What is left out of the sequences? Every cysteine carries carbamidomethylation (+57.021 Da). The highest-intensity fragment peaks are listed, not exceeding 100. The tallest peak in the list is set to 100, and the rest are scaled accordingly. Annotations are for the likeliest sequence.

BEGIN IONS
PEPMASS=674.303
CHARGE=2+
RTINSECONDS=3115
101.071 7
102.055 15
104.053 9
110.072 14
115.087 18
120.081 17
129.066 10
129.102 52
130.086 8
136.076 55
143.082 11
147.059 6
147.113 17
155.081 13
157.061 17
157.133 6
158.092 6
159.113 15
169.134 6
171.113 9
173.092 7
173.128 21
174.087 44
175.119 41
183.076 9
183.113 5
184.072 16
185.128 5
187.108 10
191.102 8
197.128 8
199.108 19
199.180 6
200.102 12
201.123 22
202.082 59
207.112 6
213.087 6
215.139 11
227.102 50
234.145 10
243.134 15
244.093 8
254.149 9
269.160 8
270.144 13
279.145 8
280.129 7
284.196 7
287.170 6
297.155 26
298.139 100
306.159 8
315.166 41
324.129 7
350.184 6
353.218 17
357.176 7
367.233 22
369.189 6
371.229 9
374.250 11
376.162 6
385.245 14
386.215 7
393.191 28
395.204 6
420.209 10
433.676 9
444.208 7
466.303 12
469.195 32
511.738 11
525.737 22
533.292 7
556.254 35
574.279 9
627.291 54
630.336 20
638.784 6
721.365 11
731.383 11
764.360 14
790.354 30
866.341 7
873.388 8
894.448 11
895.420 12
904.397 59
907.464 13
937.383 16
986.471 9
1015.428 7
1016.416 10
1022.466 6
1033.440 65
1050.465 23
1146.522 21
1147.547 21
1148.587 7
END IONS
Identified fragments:
175.119 → y1
306.159 → y2
393.191 → y3
556.254 → y4
627.291 → y5
790.354 → y6
904.397 → y7
1033.440 → y8
1146.522 → y9
202.082 → b2
315.166 → b3
444.208 → b4
158.092 → y1-NH3
376.162 → y3-NH3
1015.428 → y8-H2O
1016.416 → y8-NH3
184.072 → b2-H2O
297.155 → b3-H2O
298.139 → b3-NH3
174.087 → a2
287.170 → a3
173.128 → internal-SL-CO
183.113 → internal-SL-H2O
201.123 → internal-SL
215.139 → internal-LE-CO
243.134 → internal-LE
244.093 → internal-EN
357.176 → internal-LEN
102.055 → imm E
104.053 → imm M
136.076 → imm Y
First choice: NSLENYAYSMR - confident
Modifications: none | Formula: C57H86N16O20S | Calculated mass: 1346.5925 Da | Order taken from the database: N1-S2

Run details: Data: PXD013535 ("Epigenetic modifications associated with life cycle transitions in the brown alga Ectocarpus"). Source species: Ectocarpus siliculosus. Experimental condition: strain: Ec32; material: histones from isolated nuclei; extract: acid-extracted histones, SDS-PAGE gel band, protease digest. Proteolysis: trypsin. Run on Q Exactive HF-X, fragmented with HCD.